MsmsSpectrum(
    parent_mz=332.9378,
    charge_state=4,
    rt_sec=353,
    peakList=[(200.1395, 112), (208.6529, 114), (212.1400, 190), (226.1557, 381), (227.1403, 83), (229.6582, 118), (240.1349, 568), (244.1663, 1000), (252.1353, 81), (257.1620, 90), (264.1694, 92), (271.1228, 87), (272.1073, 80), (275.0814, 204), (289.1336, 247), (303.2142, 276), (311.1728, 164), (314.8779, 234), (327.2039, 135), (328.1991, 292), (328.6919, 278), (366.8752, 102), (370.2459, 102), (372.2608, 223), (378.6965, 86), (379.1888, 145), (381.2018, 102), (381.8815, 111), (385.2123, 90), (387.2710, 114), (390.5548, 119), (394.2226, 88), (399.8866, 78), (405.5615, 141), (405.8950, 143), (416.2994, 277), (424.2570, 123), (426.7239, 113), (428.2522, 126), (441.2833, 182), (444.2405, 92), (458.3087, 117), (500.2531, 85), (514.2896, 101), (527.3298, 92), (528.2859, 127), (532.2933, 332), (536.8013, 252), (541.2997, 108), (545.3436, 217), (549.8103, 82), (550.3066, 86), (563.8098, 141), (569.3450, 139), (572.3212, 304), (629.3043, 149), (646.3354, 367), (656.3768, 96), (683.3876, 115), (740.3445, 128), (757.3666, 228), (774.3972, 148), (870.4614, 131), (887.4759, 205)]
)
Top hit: AKLDNNQELKR, almost certain, 99%
Modified residues: none
Calculated monoisotopic mass: 1327.7208 Da
Precursor mass error: +1.0 ppm
Intensity explained: 19%
Protein match: Isocitrate dehydrogenase [NADP] (LOC113517270, A0A6J1WXJ4)
Species: Galleria mellonella
Measured neutral mass: 1327.722 Da
Annotated peaks: 328.1991 -> y5-18(2+), 328.6919 -> y5-17(2+), 416.2994 -> y3, 303.2142 -> y2, 545.3436 -> y4, 428.2522 -> b4, 208.6529 -> y3(2+), 200.1395 -> b2, 656.3768 -> y5-17, 264.1694 -> y4-18(2+), 527.3298 -> y4-18, 394.2226 -> y6(2+), 500.2531 -> y8-17(2+)

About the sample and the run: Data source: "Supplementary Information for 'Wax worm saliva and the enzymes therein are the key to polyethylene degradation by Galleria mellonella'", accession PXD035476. The sample originates from Galleria mellonella. Sample conditions: material: saliva; time: larva; medium: beeswax. The peptides result from digestion with trypsin. MS/MS acquired on Q Exactive HF.